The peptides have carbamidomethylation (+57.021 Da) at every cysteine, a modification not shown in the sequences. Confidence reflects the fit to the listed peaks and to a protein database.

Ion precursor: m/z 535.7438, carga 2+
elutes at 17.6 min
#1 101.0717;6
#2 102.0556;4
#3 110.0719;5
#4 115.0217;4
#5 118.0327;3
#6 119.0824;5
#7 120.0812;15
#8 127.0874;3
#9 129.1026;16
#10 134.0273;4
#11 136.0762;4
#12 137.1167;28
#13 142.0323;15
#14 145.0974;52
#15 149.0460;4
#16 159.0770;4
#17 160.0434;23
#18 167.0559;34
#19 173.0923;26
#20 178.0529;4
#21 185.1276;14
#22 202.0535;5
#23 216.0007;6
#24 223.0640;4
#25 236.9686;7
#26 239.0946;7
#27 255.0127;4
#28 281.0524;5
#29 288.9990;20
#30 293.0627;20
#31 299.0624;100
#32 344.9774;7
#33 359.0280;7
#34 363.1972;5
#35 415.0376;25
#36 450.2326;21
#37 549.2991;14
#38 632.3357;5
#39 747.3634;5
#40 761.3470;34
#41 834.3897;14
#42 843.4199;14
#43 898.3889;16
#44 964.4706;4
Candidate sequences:
1. TASDM(+15.99)VSTSR, probability 90%
Chemical formula: C40H71N13O19S; Monoisotopic mass: 1069.4710 Da; Precursor mass error: +1.9 ppm; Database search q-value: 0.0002; Protein match: 26S proteasome non-ATPase regulatory subunit 12 (PSMD12, O00232); Position in protein: 56-65; Observed mass: 1069.473 Da; Residues whose order the peaks leave open: T1-A2, S3-M5, T8-R10
Assigned peaks:
145.0974 a2
173.0923 b2
363.1972 y3
450.2326 y4
549.2991 y5
632.3357 y6-CH4SO
747.3634 y7-CH4SO
834.3897 y8-CH4SO
898.3889 y8

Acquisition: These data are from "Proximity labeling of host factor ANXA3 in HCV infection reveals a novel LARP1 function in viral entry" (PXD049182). The study looks for host proteins near annexin A3 (ANXA3) in hepatitis C virus-infected hepatoma cells, using BioID2 proximity labeling with SILAC quantification. ANXA3-BioID2 or BioID2-only cells, HCV-infected or uninfected, were biotin-labeled. SILAC-labeled Huh7.5 cells, biotin labeling, streptavidin pull-down of mixed light/heavy lysates, SDS-PAGE and in-gel trypsin digestion; nanoAcquity C18 60 min gradient, Q Exactive DDA top15 HCD. Recorded for this sample: organism: Homo sapiens; hepatitis C virus; strain: Huh7.5; material: cell lysate streptavidin pull-down; extract: biotinylated proteins, streptavidin enrichment, in-gel trypsin digest. Proteolysis: trypsin. Spectra were acquired by HCD fragmentation; the instrument was Q Exactive.